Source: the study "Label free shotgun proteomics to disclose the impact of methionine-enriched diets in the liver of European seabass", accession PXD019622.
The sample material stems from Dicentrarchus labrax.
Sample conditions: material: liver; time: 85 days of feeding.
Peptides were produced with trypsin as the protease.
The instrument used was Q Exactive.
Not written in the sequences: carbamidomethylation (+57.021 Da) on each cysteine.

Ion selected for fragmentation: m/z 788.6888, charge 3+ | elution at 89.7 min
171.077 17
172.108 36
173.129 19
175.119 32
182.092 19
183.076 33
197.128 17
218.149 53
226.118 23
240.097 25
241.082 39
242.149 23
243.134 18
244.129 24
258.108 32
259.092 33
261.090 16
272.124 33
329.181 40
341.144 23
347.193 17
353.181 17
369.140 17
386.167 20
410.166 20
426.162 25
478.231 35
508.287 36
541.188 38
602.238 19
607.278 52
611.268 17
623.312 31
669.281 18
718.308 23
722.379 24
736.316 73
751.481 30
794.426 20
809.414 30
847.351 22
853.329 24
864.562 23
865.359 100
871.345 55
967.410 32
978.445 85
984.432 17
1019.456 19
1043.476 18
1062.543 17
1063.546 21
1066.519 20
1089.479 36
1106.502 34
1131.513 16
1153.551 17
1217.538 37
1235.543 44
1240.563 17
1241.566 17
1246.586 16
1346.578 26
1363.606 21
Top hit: QAEDDKNSLQEQLEEEMEAK (98%)
PTMs: none; Molecular formula: C95H154N26O42S; Precursor error: +0.5 ppm; Intensity explained: 63%; Bonds covered: 10 of 19; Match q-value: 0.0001; From protein: Myosin heavy chain 11 (myh11a, A0A8C4HLP8); Taxon: Dicentrarchus labrax
Peak labels: a2 at 172.108, b2-H2O at 182.092, b2-NH3 at 183.076, y2 at 218.149, internal QE-H2O at 240.097, internal EE-H2O at 241.082, internal LQ at 242.149, internal LE at 243.134, internal DK at 244.129, internal QE at 258.108, internal EE at 259.092, internal EM at 261.090, y3-H2O at 329.181, y3 at 347.193, internal QEQ at 386.167, b4-H2O at 426.162, y4 at 478.231, b5-H2O at 541.188, y5 at 607.278, b6-H2O at 669.281, y6-H2O at 718.308, y6 at 736.316, y7-H2O at 847.351, y7 at 865.359, b8-NH3 at 871.345, y8 at 978.445, b9-NH3 at 984.432, y9-NH3 at 1089.479, y9 at 1106.502, y10-H2O at 1217.538, y10 at 1235.543, y11-NH3 at 1346.578, y11 at 1363.606